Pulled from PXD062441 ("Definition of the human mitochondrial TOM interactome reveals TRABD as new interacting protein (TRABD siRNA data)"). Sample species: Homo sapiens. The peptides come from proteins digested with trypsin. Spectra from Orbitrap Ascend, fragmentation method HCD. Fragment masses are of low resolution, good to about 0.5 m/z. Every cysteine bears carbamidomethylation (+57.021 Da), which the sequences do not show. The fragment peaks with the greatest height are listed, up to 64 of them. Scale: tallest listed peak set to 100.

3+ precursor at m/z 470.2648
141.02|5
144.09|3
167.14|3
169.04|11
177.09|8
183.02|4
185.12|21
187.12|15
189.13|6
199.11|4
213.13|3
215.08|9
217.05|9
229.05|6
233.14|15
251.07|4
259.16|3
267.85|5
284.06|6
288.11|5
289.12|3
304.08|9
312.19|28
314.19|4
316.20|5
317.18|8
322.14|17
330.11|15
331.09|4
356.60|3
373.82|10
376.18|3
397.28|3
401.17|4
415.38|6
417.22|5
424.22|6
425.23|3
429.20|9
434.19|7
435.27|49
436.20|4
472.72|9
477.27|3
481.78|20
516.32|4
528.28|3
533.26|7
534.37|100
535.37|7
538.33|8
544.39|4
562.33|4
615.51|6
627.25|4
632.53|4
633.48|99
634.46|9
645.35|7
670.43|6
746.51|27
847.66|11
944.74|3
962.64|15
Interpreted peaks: {"y1-H2O": 167.14, "b2-H2O": 169.04, "y1": 185.12, "b2": 187.12, "b3-H2O": 316.20, "y2": 322.14, "y6^2": 373.82, "y7^2": 424.22, "b4-H2O": 429.20, "y3": 435.27, "y3 13C": 436.20, "y8^2": 481.78, "y4-H2O": 516.32, "y4": 534.37, "y9^2": 538.33, "b5": 562.33, "y5": 633.48, "y5 13C": 634.46, "b6-H2O": 645.35, "y6": 746.51, "y7": 847.66, "y8": 962.64}
Interpretation: EGFLDTLVVLHR[+10.0083], probability 99%
Mods: a heavy SILAC label on R12 | Monoisotopic mass: 1407.7750 Da | Precursor mass error: -1.7 ppm | Share of listed intensity explained: 64% | Bonds covered: 10 of 11 | Neutral mass: 1407.773 Da